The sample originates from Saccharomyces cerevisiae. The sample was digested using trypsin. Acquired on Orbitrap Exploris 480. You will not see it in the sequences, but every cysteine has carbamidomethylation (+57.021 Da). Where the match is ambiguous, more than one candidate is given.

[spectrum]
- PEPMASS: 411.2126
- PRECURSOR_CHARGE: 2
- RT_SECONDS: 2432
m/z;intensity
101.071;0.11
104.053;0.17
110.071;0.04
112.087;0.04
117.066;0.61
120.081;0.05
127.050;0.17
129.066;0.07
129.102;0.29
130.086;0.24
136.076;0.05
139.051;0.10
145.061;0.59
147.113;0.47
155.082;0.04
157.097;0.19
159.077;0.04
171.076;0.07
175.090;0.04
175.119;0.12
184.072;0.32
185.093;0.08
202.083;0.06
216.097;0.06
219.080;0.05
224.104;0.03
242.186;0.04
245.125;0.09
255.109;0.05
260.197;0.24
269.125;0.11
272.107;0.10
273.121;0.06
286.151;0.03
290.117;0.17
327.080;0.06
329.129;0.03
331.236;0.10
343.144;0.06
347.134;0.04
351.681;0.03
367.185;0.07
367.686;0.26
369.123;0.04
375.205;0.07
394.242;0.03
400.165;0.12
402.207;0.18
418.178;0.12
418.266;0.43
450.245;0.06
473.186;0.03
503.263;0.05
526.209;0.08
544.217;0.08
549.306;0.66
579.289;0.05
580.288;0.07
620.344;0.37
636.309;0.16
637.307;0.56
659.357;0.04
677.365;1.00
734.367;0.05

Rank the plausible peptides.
{"GSGAMSAIK": "99%"}

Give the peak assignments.
ion	m/z
y1	147.11
y2	260.20
y3	331.24
y4	418.27
y5	549.31
y6	620.34
y7	677.37
b2	145.06
b3	202.08
b4	273.12
y1-H2O	129.10
y1-NH3	130.09
y2-H2O	242.19
y7-H2O	659.36
b2-H2O	127.05
b3-H2O	184.07
b4-H2O	255.11
b6-H2O	473.19
b7-H2O	544.22
a2	117.07
a4	245.13
parent-H2O 2+	402.21
GA-CO internal	101.07
GA internal	129.07
SA internal	159.08
SGA internal	216.10
MS internal	219.08
AMS-H2O internal	272.11
AMS internal	290.12
Imm-M	104.05

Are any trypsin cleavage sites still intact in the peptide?
No missed sites.